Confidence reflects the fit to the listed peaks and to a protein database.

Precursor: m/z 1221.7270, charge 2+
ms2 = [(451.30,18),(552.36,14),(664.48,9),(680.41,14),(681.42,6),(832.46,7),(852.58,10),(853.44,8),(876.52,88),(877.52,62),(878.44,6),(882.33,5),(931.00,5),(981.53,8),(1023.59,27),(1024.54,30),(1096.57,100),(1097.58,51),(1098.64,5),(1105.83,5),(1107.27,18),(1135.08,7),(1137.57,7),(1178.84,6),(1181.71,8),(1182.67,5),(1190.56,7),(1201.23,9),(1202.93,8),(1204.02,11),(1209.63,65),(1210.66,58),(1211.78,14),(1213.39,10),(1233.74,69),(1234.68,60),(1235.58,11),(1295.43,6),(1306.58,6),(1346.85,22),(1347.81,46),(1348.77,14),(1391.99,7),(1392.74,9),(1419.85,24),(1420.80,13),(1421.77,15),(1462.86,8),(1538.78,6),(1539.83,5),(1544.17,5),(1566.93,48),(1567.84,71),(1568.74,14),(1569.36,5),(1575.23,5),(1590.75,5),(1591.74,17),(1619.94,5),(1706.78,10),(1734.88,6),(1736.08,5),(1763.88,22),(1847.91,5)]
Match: [TMTpro]-K[TMTpro]DEDIPLFPVQTK[TMTpro], confident, 99%
Modified residues: a TMTpro tag on the N-terminus, a TMTpro tag on K1 and a TMTpro tag on K13
Precursor mass error: +1.8 ppm
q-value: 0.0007
Taxon: Homo sapiens
Peak assignments:
| m/z | ion |
|---|---|
| 451.30 | y1 |
| 552.36 | y2 |
| 680.41 | y3 |
| 876.52 | y5 |
| 1023.59 | y6 |
| 1233.74 | y8 |
| 1346.85 | y9 |
| 1590.75 | y11 |
| 852.58 | b2 |
| 981.53 | b3 |
| 1096.57 | b4 |
| 1209.63 | b5 |
| 1419.85 | b7 |
| 1566.93 | b8 |
| 832.46 | b9^2+ |
| 1181.71 | a5 |
| 681.42 | y3 isotope |
| 877.52 | y5 isotope |
| 1097.58 | b4 isotope |
| 1210.66 | b5 isotope |
| 1234.68 | y8 isotope |
| 1420.80 | b7 isotope |

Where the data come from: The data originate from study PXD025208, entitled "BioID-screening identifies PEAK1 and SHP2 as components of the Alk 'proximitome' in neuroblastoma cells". The biological material was derived from Homo sapiens. The digest was prepared with trypsin. Instrument and fragmentation method: Orbitrap Fusion Lumos, CID. Fragment masses are of low resolution, good to about 0.5 m/z.